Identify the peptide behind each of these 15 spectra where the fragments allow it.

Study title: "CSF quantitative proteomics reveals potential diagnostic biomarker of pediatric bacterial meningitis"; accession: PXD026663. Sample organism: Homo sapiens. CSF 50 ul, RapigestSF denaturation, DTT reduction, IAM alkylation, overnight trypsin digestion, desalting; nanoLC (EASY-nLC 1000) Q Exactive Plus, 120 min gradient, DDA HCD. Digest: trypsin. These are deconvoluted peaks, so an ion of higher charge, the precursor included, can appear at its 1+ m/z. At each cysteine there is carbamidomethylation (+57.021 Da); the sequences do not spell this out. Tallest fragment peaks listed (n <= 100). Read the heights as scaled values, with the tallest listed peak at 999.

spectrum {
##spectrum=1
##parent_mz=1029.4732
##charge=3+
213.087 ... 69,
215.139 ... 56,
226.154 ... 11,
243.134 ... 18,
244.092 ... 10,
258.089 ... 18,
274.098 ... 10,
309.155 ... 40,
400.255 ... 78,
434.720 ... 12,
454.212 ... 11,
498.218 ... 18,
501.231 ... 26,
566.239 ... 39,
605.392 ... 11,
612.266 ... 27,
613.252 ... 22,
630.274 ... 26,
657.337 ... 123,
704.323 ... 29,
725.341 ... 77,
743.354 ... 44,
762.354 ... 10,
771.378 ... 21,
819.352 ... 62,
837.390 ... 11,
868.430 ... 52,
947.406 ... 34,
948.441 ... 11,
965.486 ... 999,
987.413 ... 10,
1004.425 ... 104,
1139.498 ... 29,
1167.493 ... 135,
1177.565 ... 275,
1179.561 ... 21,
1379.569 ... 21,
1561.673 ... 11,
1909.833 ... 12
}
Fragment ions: no ion series assigned
Peptide: not identified
Observed mass: 3085.398 Da

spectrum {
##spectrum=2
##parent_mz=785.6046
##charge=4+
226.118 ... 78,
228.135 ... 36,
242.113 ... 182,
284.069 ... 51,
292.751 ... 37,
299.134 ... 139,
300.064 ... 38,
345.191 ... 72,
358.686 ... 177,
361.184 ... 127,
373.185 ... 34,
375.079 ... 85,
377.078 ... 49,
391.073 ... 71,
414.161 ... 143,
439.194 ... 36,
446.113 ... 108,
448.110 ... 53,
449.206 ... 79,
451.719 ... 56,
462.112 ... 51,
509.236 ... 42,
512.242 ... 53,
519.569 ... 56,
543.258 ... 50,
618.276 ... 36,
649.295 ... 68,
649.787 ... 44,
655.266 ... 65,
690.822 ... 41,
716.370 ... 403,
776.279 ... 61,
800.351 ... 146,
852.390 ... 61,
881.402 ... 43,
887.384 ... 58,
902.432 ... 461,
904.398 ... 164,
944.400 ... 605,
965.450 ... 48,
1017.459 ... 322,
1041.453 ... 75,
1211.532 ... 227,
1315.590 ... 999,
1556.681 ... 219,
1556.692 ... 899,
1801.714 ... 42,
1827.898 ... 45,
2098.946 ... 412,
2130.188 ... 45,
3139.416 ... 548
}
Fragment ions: no ion series assigned
Peptide: not identified
Observed mass: 3138.389 Da

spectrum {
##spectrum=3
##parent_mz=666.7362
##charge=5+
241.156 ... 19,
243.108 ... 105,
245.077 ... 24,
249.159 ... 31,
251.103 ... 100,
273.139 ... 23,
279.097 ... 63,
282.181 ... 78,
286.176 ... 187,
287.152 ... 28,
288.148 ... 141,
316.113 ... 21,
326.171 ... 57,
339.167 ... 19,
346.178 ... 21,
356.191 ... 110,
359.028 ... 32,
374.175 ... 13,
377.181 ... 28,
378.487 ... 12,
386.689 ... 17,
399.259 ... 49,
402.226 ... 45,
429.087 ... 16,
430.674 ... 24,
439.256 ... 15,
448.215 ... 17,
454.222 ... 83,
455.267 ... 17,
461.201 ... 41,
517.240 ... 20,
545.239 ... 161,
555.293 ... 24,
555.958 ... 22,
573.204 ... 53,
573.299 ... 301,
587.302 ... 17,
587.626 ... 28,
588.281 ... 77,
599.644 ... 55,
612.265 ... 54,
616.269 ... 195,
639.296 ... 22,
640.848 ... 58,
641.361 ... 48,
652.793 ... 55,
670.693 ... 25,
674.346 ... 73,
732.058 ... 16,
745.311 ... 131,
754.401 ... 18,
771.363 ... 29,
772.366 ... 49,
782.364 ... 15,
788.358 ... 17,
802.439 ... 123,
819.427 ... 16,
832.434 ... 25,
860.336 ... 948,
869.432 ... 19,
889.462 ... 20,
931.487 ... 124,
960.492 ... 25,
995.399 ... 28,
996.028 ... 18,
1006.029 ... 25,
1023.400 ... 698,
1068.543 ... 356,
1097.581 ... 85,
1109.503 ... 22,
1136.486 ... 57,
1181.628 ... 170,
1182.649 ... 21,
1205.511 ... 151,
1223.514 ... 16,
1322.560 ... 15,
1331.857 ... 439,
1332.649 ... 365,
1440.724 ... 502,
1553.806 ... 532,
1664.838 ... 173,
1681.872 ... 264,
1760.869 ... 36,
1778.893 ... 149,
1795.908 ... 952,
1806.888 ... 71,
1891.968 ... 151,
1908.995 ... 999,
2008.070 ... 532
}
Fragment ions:
m/z 1909.00: y16+
m/z 1795.91: y15+
m/z 860.34: b7+
m/z 1023.40: b8+
m/z 1553.81: y13+
m/z 2008.07: y17+
m/z 1440.72: y12+
m/z 1068.54: y9+
m/z 573.30: y5+
m/z 1681.87: y14+
m/z 616.27: b5+
m/z 286.18: internal SVV
m/z 1664.84: y14-NH3+
m/z 1181.63: y10+
m/z 1205.51: b10-H2O+
m/z 1891.97: y16-NH3+
m/z 1778.89: y15-NH3+
m/z 288.15: b2+
m/z 745.31: b6+
m/z 931.49: y8+
m/z 802.44: y7+
m/z 356.19: internal LNQ
m/z 243.11: internal NQ
m/z 251.10: internal DY-CO
m/z 1097.58: y19++
m/z 674.35: y6+
m/z 279.10: internal DY
m/z 640.85: y11++
m/z 1136.49: b9+
m/z 652.79: b11-H2O++
m/z 612.27: b10++
m/z 399.26: internal LSVV
m/z 287.15: y5++
m/z 995.40: a8+
m/z 377.18: y3+
m/z 832.43: y14-H2O++
m/z 430.67: b7++
m/z 245.08: internal ED
m/z 555.29: y5-H2O+
m/z 316.11: internal AED
m/z 889.46: y15-H2O++
m/z 996.03: y17-NH3++
m/z 732.06: y19+++
m/z 1223.51: b10+
Peptide: RMPCAEDYLSVVLNQLCVLHEKTPVSDR (0.99)
Protein: Albumin (ALB, P02768)
Observed mass: 3328.645 Da

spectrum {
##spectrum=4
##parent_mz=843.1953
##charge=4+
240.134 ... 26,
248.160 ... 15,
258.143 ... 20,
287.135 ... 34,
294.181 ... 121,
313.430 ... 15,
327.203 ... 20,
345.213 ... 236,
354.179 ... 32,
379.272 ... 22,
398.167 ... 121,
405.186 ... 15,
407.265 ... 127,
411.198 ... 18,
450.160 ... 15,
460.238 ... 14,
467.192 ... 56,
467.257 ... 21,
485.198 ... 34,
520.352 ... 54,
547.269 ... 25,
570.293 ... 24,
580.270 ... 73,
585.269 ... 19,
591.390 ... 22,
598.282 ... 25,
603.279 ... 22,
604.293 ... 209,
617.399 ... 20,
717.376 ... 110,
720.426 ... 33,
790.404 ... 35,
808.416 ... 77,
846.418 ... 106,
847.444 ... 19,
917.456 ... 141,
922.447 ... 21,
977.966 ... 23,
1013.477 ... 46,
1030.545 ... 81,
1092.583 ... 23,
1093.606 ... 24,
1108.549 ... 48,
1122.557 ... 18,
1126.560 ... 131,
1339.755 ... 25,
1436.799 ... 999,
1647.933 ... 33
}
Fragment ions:
m/z 1436.80: y14+
m/z 345.21: y3+
m/z 604.29: y6+
m/z 917.46: y9+
m/z 1126.56: b11+
m/z 407.27: internal IPPV
m/z 398.17: internal PDGQ
m/z 294.18: internal PPV
m/z 717.38: y7+
m/z 846.42: y8+
m/z 1030.55: y10+
m/z 520.35: internal PPVIL
m/z 1108.55: b11-H2O+
m/z 1013.48: b10+
m/z 485.20: internal PDGQS
m/z 354.18: internal PQQ
m/z 240.13: b3-H2O+
m/z 547.27: y5+
m/z 1339.76: y13+
m/z 598.28: internal PDGQSL
m/z 603.28: b6+
m/z 467.26: internal PQQL
m/z 327.20: y3-H2O+
m/z 617.40: internal PIPPVI
m/z 258.14: b3+
m/z 585.27: b6-H2O+
m/z 411.20: internal GPQQ
m/z 248.16: y2+
m/z 460.24: y4+
Peptide: VASVDMGPQQLPDGQSLPIPPVILAELGSDPTK (0.90)
Protein: Beta-Ala-His dipeptidase (CNDP1, Q96KN2)
Observed mass: 3368.752 Da

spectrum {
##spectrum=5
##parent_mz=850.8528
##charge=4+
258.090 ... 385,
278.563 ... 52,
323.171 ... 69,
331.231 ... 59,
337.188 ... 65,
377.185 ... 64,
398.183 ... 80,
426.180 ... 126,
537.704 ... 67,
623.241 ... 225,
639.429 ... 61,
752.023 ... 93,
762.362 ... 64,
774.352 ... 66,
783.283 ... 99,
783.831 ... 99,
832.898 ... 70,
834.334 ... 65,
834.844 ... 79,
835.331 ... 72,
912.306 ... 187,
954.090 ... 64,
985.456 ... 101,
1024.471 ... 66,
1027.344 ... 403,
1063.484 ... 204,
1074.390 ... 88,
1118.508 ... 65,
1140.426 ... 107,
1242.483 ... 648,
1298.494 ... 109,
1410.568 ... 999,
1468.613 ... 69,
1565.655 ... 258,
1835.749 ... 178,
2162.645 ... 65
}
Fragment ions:
m/z 1410.57: b13+
m/z 1242.48: b11+
m/z 1027.34: y8+
m/z 258.09: internal PC
m/z 1565.66: y14+
m/z 623.24: y5+
m/z 912.31: y7+
m/z 1835.75: b17+
m/z 426.18: internal CPAP
m/z 1298.49: y11+
m/z 1140.43: y9+
m/z 1074.39: b9+
m/z 323.17: internal PAPG
m/z 1468.61: y13+
m/z 537.70: b9++
m/z 834.33: b15++
m/z 337.19: internal PAPA
Peptide: CGPCRPEGCPAPAPCPAPGISALDECGCCAR (0.90)
Protein: Insulin-like growth factor-binding protein-like 1 (IGFBPL1, Q8WX77)
Observed mass: 3399.382 Da

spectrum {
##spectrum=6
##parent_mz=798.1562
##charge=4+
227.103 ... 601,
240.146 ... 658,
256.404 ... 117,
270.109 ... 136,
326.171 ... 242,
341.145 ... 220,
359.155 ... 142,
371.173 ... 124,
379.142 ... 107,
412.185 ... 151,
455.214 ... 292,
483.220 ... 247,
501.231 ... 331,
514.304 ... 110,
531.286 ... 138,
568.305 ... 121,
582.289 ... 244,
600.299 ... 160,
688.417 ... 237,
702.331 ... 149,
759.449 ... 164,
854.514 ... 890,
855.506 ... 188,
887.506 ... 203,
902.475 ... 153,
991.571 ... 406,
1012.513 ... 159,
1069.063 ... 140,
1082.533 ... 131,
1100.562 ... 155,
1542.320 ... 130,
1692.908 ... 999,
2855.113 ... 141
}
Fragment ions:
m/z 1692.91: y14+
m/z 854.51: y7+
m/z 227.10: internal PE
m/z 991.57: y8+
m/z 501.23: b6+
m/z 455.21: internal PEVE
m/z 483.22: b6-H2O+
m/z 582.29: b7-H2O+
m/z 326.17: internal VPE
m/z 341.15: b4-H2O+
m/z 600.30: b7+
m/z 902.48: y15-NH3++
m/z 412.19: b5-H2O+
m/z 359.16: b4+
m/z 531.29: y4+
m/z 270.11: b3-H2O+
Peptide: GTEAAAVPEVELSDQPENTFLHPIIQIDR (0.90)
Protein: Thyroxine-binding globulin (SERPINA7, P05543)
Observed mass: 3188.596 Da

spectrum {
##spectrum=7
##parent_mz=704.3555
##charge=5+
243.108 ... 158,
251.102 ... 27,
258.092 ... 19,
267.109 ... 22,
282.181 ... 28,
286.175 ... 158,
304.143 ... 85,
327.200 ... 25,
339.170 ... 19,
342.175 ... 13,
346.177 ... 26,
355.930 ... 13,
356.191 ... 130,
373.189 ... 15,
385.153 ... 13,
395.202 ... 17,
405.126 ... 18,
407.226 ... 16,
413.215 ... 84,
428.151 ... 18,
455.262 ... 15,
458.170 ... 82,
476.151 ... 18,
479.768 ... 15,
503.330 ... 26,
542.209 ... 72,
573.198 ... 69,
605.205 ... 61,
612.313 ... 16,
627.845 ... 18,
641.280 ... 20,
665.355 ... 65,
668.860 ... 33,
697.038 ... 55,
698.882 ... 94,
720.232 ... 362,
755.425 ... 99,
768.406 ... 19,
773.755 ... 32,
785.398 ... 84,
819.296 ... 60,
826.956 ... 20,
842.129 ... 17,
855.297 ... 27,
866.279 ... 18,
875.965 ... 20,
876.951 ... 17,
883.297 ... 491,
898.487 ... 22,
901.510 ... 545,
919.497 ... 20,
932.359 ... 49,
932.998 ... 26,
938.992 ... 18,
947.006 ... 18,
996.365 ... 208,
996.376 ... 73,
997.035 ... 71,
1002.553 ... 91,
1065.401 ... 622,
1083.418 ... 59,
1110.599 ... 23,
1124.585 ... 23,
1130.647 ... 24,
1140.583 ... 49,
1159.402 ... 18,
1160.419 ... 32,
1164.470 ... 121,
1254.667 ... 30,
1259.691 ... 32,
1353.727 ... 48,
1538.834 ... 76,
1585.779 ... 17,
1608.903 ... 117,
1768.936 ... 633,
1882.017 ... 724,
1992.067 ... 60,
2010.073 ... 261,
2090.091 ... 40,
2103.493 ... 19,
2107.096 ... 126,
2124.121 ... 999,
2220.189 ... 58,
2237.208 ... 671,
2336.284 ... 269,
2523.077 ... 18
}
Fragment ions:
m/z 2124.12: y18+
m/z 1882.02: y16+
m/z 2237.21: y19+
m/z 1768.94: y15+
m/z 1065.40: b9-H2O+
m/z 901.51: y8+
m/z 883.30: b7+
m/z 720.23: b6+
m/z 2336.28: y20+
m/z 2010.07: y17+
m/z 243.11: internal NQ
m/z 286.18: internal SVV
m/z 356.19: internal LNQ
m/z 2107.10: y18-NH3+
m/z 1164.47: b10-H2O+
m/z 1608.90: y14+
m/z 755.43: y13++
m/z 698.88: y12++
m/z 1002.55: y9+
m/z 458.17: internal PCAE
m/z 996.38: b8+
m/z 997.04: y17-NH3++
m/z 573.20: internal PCAED
m/z 605.21: b5+
m/z 819.30: b7-CH4SO+
m/z 1992.07: y17-H2O+
m/z 1083.42: b9+
m/z 2220.19: y19-NH3+
m/z 1259.69: y11+
m/z 855.30: a7+
m/z 503.33: y4+
m/z 933.00: y16-NH3++
m/z 327.20: internal VLN
m/z 1130.65: y10+
m/z 1110.60: y19-NH3++
m/z 267.11: internal HE
m/z 875.97: y15-H2O++
m/z 258.09: internal PC
m/z 405.13: b3+
m/z 395.20: internal HEK
m/z 373.19: internal LCV
m/z 455.26: internal VLNQ
Peptide: M(ox)PCAEDYLSVVLNQLCVLHEKTPVSDRVTK (0.98)
Protein: Albumin (ALB, P02768)
Observed mass: 3516.741 Da

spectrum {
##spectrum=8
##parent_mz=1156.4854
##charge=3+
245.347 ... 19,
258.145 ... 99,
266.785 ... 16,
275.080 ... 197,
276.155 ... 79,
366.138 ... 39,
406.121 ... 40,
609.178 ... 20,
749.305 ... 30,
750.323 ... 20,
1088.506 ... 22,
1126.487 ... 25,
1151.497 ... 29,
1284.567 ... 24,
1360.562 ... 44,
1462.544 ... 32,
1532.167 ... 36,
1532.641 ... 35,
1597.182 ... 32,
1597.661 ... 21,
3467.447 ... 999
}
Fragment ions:
m/z 3467.45: precursor+
m/z 275.08: b2+
m/z 258.15: y2-H2O+
m/z 276.16: y2+
m/z 406.12: b3+
m/z 1597.18: y27++
m/z 1462.54: b12+
m/z 749.31: y6+
m/z 609.18: b5-NH3+
Peptide: CNMGYEYSERGDAVCTESGWRPLPSCEEK (0.60)
Observed mass: 3466.434 Da

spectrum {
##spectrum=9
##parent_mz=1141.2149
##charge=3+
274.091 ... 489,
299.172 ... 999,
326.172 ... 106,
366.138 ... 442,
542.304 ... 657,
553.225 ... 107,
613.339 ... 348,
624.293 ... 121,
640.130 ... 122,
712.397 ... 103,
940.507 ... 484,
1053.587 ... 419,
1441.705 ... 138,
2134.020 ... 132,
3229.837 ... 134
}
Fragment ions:
m/z 299.17: b3+
m/z 542.30: y5+
m/z 940.51: y9+
m/z 1053.59: y10+
m/z 613.34: y6+
m/z 1441.71: b14+
m/z 624.29: b6-NH3+
m/z 326.17: internal DLP
m/z 712.40: y7+
Peptide: VQALNDMGFAPEPAVVM(ox)GHSGEDLPMVAPGNVR (0.40) / VQALNDM(ox)GFAPEPAVVMGHSGEDLPMVAPGNVR (0.20)
The site of the modification is ambiguous.
Observed mass: 3420.623 Da

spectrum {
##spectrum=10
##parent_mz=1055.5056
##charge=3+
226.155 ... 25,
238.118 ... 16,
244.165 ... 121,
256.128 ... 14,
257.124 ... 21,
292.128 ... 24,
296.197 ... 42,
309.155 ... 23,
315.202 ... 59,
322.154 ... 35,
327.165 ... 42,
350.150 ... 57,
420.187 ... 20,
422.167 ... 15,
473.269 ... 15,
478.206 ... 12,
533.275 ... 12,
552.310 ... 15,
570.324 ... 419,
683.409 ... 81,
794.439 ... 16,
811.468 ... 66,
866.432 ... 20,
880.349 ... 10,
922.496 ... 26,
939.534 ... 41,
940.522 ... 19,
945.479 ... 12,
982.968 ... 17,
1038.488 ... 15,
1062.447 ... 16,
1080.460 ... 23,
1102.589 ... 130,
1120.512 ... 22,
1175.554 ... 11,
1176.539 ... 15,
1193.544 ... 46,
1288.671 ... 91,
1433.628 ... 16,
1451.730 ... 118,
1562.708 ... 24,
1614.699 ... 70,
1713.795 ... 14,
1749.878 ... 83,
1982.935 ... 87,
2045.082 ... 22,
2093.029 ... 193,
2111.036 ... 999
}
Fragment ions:
m/z 570.32: y6+
m/z 1102.59: y10+
m/z 244.17: y2+
m/z 1451.73: y12+
m/z 1288.67: y11+
m/z 683.41: y7+
m/z 1614.70: b16+
m/z 811.47: y8+
m/z 315.20: y3+
m/z 350.15: internal YW
m/z 1193.54: b12+
m/z 296.20: b3-H2O+
m/z 327.17: internal PGTA
m/z 939.53: y9+
m/z 322.15: internal YW-CO
m/z 922.50: y9-NH3+
m/z 226.16: y2-H2O+
m/z 292.13: internal YQ
m/z 1080.46: b11+
m/z 257.12: internal QQ
m/z 420.19: internal YQQ
m/z 238.12: internal PGT-H2O
m/z 1433.63: b15-H2O+
m/z 794.44: y8-NH3+
m/z 1062.45: b11-H2O+
m/z 473.27: y5+
m/z 552.31: y6-H2O+
m/z 422.17: internal GSNY
m/z 256.13: internal PGT
m/z 478.21: internal WYQ
m/z 533.28: internal YQQL
Peptide: VTISCSGSSSNIGSNYVYWYQQLPGTAPK (0.90)
Protein: Immunoglobulin lambda variable 1-47 (IGLV1-47, P01700)
Observed mass: 3163.495 Da

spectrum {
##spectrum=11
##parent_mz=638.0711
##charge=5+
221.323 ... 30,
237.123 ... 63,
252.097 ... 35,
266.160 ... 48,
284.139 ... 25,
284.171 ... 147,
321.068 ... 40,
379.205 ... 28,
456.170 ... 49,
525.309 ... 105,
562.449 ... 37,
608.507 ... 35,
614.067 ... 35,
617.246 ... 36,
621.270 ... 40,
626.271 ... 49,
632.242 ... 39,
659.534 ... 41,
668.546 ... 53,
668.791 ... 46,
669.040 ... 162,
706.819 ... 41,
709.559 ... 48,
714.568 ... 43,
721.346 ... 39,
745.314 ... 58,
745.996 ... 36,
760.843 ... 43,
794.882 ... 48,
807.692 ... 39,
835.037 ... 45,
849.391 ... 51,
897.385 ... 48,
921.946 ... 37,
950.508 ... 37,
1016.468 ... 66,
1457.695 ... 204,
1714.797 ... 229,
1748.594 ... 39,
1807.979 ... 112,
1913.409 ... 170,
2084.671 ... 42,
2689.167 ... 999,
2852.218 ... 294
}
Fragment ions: no ion series assigned
Peptide: unknown
Observed mass: 3185.319 Da

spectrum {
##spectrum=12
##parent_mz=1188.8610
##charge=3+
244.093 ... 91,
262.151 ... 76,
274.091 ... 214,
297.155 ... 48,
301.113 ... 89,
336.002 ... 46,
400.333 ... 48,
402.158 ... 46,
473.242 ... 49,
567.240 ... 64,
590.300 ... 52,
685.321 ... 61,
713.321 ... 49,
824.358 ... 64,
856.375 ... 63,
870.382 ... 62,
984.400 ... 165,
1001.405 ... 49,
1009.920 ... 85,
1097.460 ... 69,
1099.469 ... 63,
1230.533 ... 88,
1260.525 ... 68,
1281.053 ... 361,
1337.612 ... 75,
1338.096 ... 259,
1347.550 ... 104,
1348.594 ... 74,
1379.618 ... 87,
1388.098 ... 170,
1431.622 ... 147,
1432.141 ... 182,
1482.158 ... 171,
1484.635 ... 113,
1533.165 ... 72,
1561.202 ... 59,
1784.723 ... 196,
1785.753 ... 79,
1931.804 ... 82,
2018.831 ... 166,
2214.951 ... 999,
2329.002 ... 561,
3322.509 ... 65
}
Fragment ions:
m/z 2214.95: y19+
m/z 2329.00: y20+
m/z 1281.05: y22++
m/z 1784.72: y15+
m/z 1482.16: y26++
m/z 1388.10: y24++
m/z 2018.83: y17+
m/z 984.40: y8+
m/z 1431.62: y25++
m/z 1484.64: y12+
m/z 1347.55: y11+
m/z 244.09: internal NE
m/z 301.11: internal NEG
m/z 1230.53: y21++
m/z 1379.62: y24-NH3++
m/z 1009.92: y17++
m/z 1931.80: y16+
m/z 262.15: y2+
m/z 1337.61: y23++
m/z 1097.46: y9+
m/z 1260.53: y10+
m/z 824.36: y7+
m/z 1099.47: y19-NH3++
m/z 685.32: b7-H2O+
m/z 1561.20: y28++
m/z 1001.41: y17-NH3++
m/z 297.16: b3-H2O+
Peptide: VTNEGTTSTLTMNPVSFGNEHSYLCTATCESR (0.99)
Protein: Vascular cell adhesion protein 1 (VCAM1, P19320)
Observed mass: 3563.561 Da

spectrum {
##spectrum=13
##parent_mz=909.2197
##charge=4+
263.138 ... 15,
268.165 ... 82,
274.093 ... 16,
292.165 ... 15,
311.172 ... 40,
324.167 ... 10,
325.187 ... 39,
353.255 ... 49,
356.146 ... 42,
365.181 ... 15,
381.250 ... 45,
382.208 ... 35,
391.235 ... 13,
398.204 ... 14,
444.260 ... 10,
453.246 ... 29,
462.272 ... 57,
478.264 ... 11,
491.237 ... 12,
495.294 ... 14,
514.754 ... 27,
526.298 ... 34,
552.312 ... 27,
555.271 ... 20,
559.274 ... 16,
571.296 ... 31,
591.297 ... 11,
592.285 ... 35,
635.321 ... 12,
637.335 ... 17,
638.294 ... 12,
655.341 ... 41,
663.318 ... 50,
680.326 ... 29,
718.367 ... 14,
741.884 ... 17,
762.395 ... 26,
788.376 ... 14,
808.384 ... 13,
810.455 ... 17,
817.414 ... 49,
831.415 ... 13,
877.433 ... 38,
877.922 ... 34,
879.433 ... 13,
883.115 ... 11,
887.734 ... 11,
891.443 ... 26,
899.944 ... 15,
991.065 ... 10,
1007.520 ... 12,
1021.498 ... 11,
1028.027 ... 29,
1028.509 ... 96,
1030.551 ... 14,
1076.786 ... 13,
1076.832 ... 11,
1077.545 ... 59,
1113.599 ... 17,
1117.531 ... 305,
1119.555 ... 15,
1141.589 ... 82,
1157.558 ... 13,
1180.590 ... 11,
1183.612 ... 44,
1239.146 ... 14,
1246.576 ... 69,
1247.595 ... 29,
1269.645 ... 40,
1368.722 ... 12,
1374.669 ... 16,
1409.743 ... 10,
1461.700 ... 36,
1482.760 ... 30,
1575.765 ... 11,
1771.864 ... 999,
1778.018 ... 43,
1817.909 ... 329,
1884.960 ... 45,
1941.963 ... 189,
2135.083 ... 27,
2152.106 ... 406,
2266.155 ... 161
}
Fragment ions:
m/z 1771.86: y16+
m/z 2152.11: y20+
m/z 1117.53: y10+
m/z 1941.96: y18+
m/z 2266.16: y21+
m/z 1028.51: b9+
m/z 268.17: internal PLG
m/z 1141.59: b10+
m/z 1246.58: y11+
m/z 462.27: b4+
m/z 663.32: y6+
m/z 817.41: b7+
m/z 381.25: internal PLGI
m/z 1884.96: y17+
m/z 356.15: internal PEE
m/z 655.34: internal PVNSKE
m/z 1269.65: b11+
m/z 311.17: internal VNP
m/z 325.19: internal PNI
m/z 877.43: y16-H2O++
m/z 1461.70: y13+
m/z 382.21: internal NPLG
m/z 592.29: y5+
m/z 526.30: internal PVNSK
m/z 877.92: y16-NH3++
m/z 571.30: b10++
m/z 1482.76: b13+
m/z 1028.03: y19++
m/z 453.25: internal PNIQ
m/z 680.33: internal PEEPNI
m/z 552.31: internal PNIQV
m/z 514.75: b9++
m/z 2135.08: y20-NH3+
m/z 891.44: y8+
m/z 762.40: y7+
m/z 741.88: b13++
m/z 1113.60: a10+
m/z 559.27: y10++
m/z 1374.67: y12+
m/z 292.17: internal YK
m/z 263.14: b2+
m/z 788.38: y14++
m/z 398.20: internal PVNS
m/z 391.24: b3+
m/z 1368.72: b12+
m/z 635.32: b11++
m/z 491.24: y4+
m/z 1575.77: y14+
m/z 591.30: y16+++
m/z 444.26: b4-H2O+
Peptide: VYKAPEEPNIQVNPLGIPVNSKEPEEVATCVGR (0.99)
Protein: Cell surface glycoprotein MUC18 (MCAM, P43121)
Observed mass: 3632.850 Da

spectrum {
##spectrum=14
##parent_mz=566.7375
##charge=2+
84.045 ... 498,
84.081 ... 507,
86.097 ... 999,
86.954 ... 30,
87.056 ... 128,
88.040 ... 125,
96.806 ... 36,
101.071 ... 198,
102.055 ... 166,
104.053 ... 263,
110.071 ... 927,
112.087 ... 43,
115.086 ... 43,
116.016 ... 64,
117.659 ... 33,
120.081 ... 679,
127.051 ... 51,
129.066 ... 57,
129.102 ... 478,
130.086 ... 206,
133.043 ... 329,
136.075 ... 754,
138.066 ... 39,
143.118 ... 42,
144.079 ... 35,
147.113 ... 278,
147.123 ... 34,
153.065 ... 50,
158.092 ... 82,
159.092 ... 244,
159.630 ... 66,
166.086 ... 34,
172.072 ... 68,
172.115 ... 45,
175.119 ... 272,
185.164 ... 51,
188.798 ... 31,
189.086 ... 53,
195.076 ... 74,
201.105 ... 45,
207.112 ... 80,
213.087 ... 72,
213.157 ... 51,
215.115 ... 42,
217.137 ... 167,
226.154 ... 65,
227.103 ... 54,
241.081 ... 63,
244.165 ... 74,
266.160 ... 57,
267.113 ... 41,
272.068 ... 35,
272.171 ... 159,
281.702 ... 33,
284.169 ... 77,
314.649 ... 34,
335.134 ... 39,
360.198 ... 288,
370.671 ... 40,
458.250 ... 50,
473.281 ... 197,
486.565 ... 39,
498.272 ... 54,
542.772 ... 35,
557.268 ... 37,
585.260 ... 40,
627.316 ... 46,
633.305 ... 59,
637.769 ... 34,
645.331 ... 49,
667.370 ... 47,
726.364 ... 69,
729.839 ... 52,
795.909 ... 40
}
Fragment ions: no ion series assigned
Peptide: none found
Observed mass: 1131.460 Da

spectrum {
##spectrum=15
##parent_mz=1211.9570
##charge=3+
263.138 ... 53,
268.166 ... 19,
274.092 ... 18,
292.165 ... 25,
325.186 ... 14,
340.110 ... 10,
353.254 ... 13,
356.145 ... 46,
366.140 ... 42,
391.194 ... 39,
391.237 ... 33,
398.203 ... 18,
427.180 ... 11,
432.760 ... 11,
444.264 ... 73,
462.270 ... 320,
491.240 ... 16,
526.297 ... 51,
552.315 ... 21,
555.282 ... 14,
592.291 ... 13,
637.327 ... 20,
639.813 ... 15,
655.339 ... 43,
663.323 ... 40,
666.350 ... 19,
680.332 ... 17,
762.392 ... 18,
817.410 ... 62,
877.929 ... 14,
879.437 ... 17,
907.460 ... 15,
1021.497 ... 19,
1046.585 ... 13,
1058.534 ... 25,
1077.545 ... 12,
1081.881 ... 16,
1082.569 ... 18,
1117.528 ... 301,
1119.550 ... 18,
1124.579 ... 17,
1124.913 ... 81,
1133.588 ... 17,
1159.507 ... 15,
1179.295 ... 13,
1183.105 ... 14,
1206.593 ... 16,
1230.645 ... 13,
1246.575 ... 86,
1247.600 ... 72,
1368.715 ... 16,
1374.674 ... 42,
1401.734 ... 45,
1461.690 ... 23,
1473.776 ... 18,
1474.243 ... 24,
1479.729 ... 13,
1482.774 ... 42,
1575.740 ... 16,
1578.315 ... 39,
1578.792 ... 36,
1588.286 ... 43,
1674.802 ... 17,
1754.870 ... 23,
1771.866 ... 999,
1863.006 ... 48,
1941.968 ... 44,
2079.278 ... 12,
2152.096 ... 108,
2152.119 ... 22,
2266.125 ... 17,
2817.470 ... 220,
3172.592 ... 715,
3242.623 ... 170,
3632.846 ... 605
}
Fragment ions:
m/z 1771.87: y16+
m/z 3172.59: y29+
m/z 462.27: b4+
m/z 1117.53: y10+
m/z 2817.47: y26+
m/z 2152.10: y20+
m/z 1246.58: y11+
m/z 444.26: b4-H2O+
m/z 817.41: b7+
m/z 263.14: b2+
m/z 526.30: internal PVNSK
m/z 1863.01: b17+
m/z 356.15: internal PEE
m/z 1941.97: y18+
m/z 655.34: internal PVNSKE
m/z 1482.77: b13+
m/z 1374.67: y12+
m/z 663.32: y6+
m/z 1578.32: y29-NH3++
m/z 391.24: b3+
m/z 292.17: internal YK
m/z 1754.87: y16-NH3+
m/z 1461.69: y13+
m/z 552.32: internal PNIQV
m/z 268.17: internal PLG
m/z 1473.78: y27++
m/z 762.39: y7+
m/z 398.20: internal PVNS
m/z 2266.13: y21+
m/z 1124.58: b10-NH3+
m/z 1674.80: y15+
m/z 1133.59: y21++
m/z 1081.88: y30+++
m/z 1575.74: y14+
m/z 1368.72: b12+
m/z 491.24: y4+
m/z 1183.11: y22++
m/z 877.93: y16-NH3++
m/z 325.19: internal PNI
m/z 592.29: y5+
m/z 427.18: internal APEE
Peptide: VYKAPEEPNIQVNPLGIPVNSKEPEEVATCVGR (0.99)
Protein: Cell surface glycoprotein MUC18 (MCAM, P43121)
Observed mass: 3632.849 Da